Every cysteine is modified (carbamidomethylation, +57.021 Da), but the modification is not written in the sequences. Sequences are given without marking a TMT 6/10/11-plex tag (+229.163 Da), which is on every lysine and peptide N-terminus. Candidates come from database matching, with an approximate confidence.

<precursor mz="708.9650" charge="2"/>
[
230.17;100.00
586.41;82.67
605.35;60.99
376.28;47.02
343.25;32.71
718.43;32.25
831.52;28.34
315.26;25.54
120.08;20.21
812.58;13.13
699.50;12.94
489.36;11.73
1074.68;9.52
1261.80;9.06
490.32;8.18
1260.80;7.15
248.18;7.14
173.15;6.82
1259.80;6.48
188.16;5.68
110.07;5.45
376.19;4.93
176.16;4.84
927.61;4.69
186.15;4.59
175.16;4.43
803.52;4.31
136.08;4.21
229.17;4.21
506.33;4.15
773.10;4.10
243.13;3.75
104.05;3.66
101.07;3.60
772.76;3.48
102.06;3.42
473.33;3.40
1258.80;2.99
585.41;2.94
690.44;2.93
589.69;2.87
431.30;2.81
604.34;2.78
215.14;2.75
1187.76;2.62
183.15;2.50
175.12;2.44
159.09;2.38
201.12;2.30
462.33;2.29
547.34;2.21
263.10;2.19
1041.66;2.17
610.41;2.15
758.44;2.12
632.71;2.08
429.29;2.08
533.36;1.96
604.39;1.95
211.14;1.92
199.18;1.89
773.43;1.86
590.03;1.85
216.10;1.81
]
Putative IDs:
1. IFDLLPLK	0.99
PTMs: only the fixed ones | Formula: C64[13C]8H119N11[15N]2O15 | Mass error: -0.2 ppm | Explained intensity: 78% | Backbone bonds with an ion: 7 of 7
Ion assignments: 120.08: immonium F, 183.15: internal LP-CO, 211.14: internal LP, 230.17: cleaved tag, 263.10: internal FD, 315.26: a1+, 343.25: b1+, 376.19: internal FDL, 376.28: y1+, 462.33: a2+, 489.36: y2+, 490.32: b2+, 586.41: y3+, 605.35: b3+, 690.44: a4+, 699.50: y4+, 718.43: b4+, 803.52: a5+, 812.58: y5+, 831.52: b5+, 927.61: y6+, 1041.66: b7+, 1074.68: y7+

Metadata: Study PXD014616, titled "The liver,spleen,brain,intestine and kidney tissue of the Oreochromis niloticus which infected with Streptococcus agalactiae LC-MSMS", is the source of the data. Source organism: Oreochromis niloticus niloticus. Recorded for this sample: fraction: 10. Protease: trypsin. These are HCD spectra acquired on Q Exactive.